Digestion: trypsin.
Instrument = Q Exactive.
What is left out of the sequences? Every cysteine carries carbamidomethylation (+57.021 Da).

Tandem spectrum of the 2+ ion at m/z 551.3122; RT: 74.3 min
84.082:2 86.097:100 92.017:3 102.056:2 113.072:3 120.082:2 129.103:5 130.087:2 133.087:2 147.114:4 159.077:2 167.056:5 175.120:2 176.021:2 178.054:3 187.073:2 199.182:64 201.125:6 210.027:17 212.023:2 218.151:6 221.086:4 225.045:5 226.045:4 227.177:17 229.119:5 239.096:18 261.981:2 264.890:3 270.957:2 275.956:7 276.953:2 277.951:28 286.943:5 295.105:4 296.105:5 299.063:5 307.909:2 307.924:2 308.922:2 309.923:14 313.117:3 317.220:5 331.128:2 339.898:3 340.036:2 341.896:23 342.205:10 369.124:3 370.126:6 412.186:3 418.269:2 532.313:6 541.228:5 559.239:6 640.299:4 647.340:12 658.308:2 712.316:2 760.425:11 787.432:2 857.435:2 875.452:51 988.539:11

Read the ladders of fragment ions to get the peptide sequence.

Charge 2+ and m/z 551.3122 put the neutral mass of the precursor at 1100.610 Da.

y-ion ladder, read starting at the C-terminus, from H2O plus a proton (19.018):
y1 147.114: +128.096 = K
y2 218.151: +71.037 = A
y3 317.220: +99.069 = V
y4 418.269: +101.049 = T
y5 532.313: +114.044 = N
y6 647.340: +115.027 = D
y7 760.425: +113.085 = L/I
y8 875.452: +115.027 = D
y9 988.539: +113.087 = L/I
Subtract the last y ion from the whole peptide (MH+): 113.08 = L/I

Stepping through the b ions from the N-terminus, beginning from a proton (1.007):
b2 227.177: +226.170 = possibly L/I + L/I
b3 342.205: +115.028 = D

Assigned peptide LLDIDNTVAK, theoretical mass 1100.608 Da. These steps cannot tell L from I.

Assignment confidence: 99%
Assigned peaks:
y1	147.114
y2	218.151
y3	317.220
y4	418.269
y5	532.313
y6	647.340
y7	760.425
y8	875.452
y9	988.539
b2	227.177
b3	342.205
y1-H2O	129.103
y1-NH3	130.087
y2-NH3	201.125
y8-H2O	857.435
a2	199.182
internal-LD	229.119
internal-DNT-H2O	313.117
internal-DNT	331.128
Imm-K-NH3	84.082
Imm-L/I	86.097